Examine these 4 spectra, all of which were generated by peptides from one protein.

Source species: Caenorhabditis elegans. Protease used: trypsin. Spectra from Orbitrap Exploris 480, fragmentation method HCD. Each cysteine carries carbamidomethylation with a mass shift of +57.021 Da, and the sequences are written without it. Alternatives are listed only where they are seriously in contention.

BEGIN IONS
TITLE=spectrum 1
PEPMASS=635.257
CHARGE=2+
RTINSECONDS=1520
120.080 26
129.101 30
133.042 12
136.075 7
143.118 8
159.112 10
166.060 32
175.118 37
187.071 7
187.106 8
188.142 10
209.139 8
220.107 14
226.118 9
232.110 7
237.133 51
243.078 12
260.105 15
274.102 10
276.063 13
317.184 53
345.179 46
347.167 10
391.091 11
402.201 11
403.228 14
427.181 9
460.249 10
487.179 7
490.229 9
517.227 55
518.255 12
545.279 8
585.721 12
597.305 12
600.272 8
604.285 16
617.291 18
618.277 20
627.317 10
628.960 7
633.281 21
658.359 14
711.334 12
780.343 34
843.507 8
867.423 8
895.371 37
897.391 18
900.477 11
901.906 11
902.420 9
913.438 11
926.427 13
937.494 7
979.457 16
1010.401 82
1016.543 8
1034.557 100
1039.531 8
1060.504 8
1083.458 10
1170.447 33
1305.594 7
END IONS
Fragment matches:
m/z 175.118: y1
m/z 403.228: y3
m/z 518.255: y4
m/z 633.281: y5
m/z 780.343: y6
m/z 895.371: y7
m/z 1010.401: y8
m/z 585.721: y9 2+
m/z 260.105: b2
m/z 232.110: a2
m/z 391.091: internal-CDD
m/z 120.080: Imm-F
m/z 133.042: Imm-C(cam)
Plausible peptides: {"VCDDFDDVER": "near certain, 99%"}

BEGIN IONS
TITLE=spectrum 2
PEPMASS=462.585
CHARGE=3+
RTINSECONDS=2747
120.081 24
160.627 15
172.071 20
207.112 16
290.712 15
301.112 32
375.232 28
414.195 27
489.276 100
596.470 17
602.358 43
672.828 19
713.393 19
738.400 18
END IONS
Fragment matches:
m/z 375.232: y3
m/z 489.276: y4
m/z 602.358: y5
m/z 172.071: b2
m/z 301.112: b3
m/z 414.195: b4
m/z 713.393: y6-NH3
Plausible peptides: {"NGELLEQINSLR": "near certain, 99%"}

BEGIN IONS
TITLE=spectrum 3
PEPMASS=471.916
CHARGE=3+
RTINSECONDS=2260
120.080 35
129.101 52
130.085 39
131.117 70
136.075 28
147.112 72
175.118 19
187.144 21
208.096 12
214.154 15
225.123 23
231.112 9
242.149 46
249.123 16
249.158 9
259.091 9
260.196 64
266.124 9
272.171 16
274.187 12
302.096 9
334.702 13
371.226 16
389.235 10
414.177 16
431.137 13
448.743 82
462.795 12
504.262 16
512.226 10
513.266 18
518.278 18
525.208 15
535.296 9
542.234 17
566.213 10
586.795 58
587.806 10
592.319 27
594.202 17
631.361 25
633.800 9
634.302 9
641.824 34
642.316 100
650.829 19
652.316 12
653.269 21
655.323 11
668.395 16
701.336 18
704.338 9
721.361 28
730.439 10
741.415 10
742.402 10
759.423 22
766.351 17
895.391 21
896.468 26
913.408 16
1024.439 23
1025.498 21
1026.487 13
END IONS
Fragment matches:
m/z 147.112: y1
m/z 260.196: y2
m/z 389.235: y3
m/z 518.278: y4
m/z 631.361: y5
m/z 759.423: y6
m/z 586.795: y9 2+
m/z 650.829: y10 2+
m/z 242.149: b2
m/z 655.323: b5
m/z 896.468: b7
m/z 448.743: b7 2+
m/z 1025.498: b8
m/z 513.266: b8 2+
m/z 129.101: y1-H2O
m/z 130.085: y1-NH3
m/z 371.226: y3-H2O
m/z 741.415: y6-H2O
m/z 742.402: y6-NH3
m/z 504.262: y8-H2O 2+
m/z 641.824: y10-H2O 2+
m/z 642.316: y10-NH3 2+
m/z 225.123: b2-NH3
m/z 766.351: b6-NH3
m/z 214.154: a2
m/z 259.091: internal-EE
m/z 266.124: internal-HQ
m/z 414.177: internal-FEH
m/z 542.234: internal-QFEH
m/z 120.080: Imm-F
Plausible peptides: {"LQFEHQLEELK": "near certain, 99%"}

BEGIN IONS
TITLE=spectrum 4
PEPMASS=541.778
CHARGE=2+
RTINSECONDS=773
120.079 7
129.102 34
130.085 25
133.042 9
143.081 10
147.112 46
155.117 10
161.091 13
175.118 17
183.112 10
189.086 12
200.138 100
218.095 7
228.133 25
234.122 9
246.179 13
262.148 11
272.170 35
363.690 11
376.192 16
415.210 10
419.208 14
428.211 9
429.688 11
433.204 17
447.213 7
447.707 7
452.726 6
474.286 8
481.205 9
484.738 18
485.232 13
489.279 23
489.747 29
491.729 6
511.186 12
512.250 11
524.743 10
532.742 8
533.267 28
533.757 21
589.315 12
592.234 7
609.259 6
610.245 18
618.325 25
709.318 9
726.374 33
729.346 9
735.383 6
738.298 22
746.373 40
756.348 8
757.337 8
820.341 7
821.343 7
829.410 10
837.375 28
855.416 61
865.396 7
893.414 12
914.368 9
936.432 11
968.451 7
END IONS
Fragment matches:
m/z 147.112: y1
m/z 246.179: y2
m/z 474.286: y4
m/z 589.315: y5
m/z 726.374: y6
m/z 363.690: y6 2+
m/z 855.416: y7
m/z 428.211: y7 2+
m/z 228.133: b2
m/z 609.259: b5
m/z 738.298: b6
m/z 837.375: b7
m/z 936.432: b8
m/z 129.102: y1-H2O
m/z 130.085: y1-NH3
m/z 419.208: y7-H2O 2+
m/z 592.234: b5-NH3
m/z 820.341: b7-NH3
m/z 200.138: a2
m/z 821.343: b7-NH3 iso1
Plausible peptides: {"NIEHDEVVK": "near certain, 99%"}

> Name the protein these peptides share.
HoloCentric chromosome binding Protein (hcp-2, Q22257).

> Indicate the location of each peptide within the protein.
NIEHDEVVK (227-235), LQFEHQLEELK (310-320), NGELLEQINSLR (475-486), VCDDFDDVER (1178-1187).

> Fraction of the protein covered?
The peptides cover 42 of the 1295 residues, i.e. 3%.